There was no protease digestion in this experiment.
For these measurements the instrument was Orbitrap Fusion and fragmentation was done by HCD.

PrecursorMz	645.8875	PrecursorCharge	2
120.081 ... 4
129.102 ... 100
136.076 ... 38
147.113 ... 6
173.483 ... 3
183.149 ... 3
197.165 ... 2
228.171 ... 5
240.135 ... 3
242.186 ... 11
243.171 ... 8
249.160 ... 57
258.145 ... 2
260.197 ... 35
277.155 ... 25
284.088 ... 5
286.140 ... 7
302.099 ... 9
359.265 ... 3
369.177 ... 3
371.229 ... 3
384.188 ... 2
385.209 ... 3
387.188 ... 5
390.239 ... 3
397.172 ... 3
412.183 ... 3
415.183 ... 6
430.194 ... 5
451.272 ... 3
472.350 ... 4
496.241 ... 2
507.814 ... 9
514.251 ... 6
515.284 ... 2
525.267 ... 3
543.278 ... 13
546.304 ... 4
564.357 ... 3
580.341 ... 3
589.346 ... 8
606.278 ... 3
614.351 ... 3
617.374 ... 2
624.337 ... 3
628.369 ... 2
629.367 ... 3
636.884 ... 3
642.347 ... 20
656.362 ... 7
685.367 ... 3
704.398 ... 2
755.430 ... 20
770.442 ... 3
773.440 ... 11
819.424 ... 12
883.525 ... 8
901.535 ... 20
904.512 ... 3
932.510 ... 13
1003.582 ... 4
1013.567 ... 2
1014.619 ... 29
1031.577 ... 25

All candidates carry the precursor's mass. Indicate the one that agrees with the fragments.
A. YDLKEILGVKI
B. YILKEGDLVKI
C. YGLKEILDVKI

Option B.

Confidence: 99%
Labelled peaks:
249.160  a2+
136.076  Imm-Y
260.197  y2+
1014.619  y9+
277.155  b2+
1031.577  b9+
901.535  y8+
755.430  y7-H2O+
932.510  b8+
819.424  b7+
242.186  y2-H2O+
773.440  y7+
302.099  EGD internal
507.814  y9++
883.525  y8-H2O+
243.171  y2-NH3+
286.140  GDL internal
415.183  EGDL internal
430.194  KEGD internal
284.088  EGD-H2O internal
228.171  VK internal
472.350  y4+
1003.582  a9+
385.209  GDLV internal
359.265  y3+
390.239  b3+
904.512  a8+
371.229  LKE internal
564.357  y10++
240.135  KE-H2O internal
451.272  y8++
580.341  b10++
629.367  b5-H2O+
636.884  precursor-H2O++
258.145  KE internal
1013.567  b9-H2O+
704.398  b6+